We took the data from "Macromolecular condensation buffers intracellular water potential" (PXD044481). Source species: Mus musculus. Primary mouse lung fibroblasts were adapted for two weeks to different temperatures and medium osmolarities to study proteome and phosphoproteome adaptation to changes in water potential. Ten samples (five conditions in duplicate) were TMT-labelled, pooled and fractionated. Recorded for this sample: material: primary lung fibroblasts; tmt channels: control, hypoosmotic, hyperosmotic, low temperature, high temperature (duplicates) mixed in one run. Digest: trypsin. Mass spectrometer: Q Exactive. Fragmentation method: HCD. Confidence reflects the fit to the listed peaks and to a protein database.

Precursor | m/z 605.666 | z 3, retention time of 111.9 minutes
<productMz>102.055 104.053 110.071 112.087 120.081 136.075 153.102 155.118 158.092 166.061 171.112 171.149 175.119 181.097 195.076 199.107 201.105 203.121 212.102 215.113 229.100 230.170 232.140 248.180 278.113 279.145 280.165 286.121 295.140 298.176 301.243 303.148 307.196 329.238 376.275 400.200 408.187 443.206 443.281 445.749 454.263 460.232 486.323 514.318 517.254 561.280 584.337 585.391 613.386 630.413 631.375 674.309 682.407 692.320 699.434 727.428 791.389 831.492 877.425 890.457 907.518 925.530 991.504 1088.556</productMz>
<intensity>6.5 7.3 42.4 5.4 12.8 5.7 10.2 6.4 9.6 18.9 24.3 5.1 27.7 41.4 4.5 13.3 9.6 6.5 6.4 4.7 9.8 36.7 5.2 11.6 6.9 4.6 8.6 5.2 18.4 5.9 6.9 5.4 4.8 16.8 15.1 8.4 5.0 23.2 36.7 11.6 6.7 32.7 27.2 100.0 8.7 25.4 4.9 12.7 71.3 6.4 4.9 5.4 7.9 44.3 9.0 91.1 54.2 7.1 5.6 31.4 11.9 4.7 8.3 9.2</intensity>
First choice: (tmt)-VNAVNPTVVMTPMGR
Confidence: 99%
Runners-up: n/a
Mods: a TMT 6/10/11-plex tag on the N-terminus
Theoretical neutral mass: 1813.9746 Da
Intensity explained: 76%
Bonds covered: 13 of 14
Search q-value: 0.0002
Neutral mass: 1813.976 Da
Stretches of unproven order: P12-M13
Interpreted peaks:
m/z 514.32: b(3)+
m/z 727.43: b(5)+
m/z 613.39: b(4)+
m/z 791.39: y(7)+
m/z 692.32: y(6)+
m/z 181.10: int(PT-H2O)
m/z 443.28: b(2)+
m/z 230.17: tag ion
m/z 460.23: y(4)+
m/z 890.46: y(8)+
m/z 175.12: y(1)+
m/z 486.32: a(3)+
m/z 561.28: y(5)+
m/z 171.11: int(AV)
m/z 443.21: y(4)-NH3+
m/z 329.24: b(1)+
m/z 199.11: int(PT)
m/z 585.39: a(4)+
m/z 907.52: b(7)-H2O+
m/z 229.10: int(PM)
m/z 201.11: int(PM-CO)
m/z 158.09: y(1)-NH3+
m/z 1088.56: y(10)+
m/z 699.43: a(5)+
m/z 280.17: int(PTV-H2O)
m/z 991.50: y(9)+
m/z 104.05: imm(M)
m/z 301.24: a(1)+
m/z 212.10: int(NP)
m/z 298.18: int(PTV)
m/z 112.09: imm(R-NH3)
m/z 674.31: y(6)-H2O+
m/z 286.12: int(PMG)
m/z 232.14: y(2)+
m/z 925.53: b(7)+
m/z 215.11: y(2)-NH3+